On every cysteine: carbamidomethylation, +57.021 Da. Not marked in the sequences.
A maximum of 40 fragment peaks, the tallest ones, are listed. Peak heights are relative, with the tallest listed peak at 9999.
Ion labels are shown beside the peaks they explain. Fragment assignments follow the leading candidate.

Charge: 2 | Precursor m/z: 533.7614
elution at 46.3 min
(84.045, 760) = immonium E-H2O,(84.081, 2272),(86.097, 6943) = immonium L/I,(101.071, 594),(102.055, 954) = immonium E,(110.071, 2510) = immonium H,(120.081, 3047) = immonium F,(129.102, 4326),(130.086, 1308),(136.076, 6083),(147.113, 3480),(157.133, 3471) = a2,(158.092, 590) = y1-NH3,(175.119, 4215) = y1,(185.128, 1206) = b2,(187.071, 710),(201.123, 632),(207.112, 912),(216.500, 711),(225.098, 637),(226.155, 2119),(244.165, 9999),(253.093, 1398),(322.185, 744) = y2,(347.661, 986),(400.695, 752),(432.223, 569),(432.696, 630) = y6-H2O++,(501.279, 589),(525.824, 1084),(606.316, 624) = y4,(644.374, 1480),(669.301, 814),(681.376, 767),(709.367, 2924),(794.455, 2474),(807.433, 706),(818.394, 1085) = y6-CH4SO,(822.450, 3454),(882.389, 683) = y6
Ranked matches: {"AIEM(+15.99)FHFR": "high, 98%"}
PTMs: oxidation on M4 | Elemental formula: C49H71N13O12S | Calculated mass: 1065.5066 Da | Precursor mass error: +1.6 ppm | Explained intensity: 35% | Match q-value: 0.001 | Protein: Acyl-coenzyme A thioesterase 11 (Acot11, Q8VHQ9) | Protein's organism: Mus musculus | Precursor neutral mass: 1065.508 Da | Stretches of unproven order: A1-I2, E3-M4, F5-H6

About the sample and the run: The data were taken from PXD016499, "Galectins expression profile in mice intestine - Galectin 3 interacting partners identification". Biological source: Mus musculus. Sample conditions: strain: C57BL/6; material: jejunum enterocytes. Proteolysis was carried out with trypsin. Peptides were fragmented with HCD.